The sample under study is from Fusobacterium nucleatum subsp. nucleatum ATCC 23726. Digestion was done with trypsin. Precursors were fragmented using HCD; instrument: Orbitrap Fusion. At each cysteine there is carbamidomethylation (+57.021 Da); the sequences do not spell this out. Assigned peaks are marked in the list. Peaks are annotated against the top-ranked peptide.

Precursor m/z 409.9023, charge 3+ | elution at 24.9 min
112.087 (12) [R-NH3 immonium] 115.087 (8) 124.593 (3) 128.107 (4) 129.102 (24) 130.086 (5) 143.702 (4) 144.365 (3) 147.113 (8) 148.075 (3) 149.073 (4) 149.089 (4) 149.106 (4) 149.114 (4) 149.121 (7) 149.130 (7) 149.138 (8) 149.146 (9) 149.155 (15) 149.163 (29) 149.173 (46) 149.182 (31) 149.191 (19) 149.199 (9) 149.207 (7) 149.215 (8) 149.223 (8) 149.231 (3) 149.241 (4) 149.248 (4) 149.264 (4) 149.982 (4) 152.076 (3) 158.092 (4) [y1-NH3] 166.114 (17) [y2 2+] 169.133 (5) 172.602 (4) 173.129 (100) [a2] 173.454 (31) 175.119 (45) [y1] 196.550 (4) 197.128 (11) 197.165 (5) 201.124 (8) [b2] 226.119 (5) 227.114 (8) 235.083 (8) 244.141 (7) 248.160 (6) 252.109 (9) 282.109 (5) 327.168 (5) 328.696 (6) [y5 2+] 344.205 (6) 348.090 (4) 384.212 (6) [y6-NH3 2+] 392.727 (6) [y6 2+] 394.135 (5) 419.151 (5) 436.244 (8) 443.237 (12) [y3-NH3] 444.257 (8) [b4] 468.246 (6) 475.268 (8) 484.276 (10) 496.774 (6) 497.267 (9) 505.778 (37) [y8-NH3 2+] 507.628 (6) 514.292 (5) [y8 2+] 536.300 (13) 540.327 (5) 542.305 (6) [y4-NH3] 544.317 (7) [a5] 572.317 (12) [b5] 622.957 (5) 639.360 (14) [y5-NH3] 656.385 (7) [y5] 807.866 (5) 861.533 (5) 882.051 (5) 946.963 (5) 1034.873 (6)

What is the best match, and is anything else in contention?
#1 SLSRQPVERR (almost certain, 99%)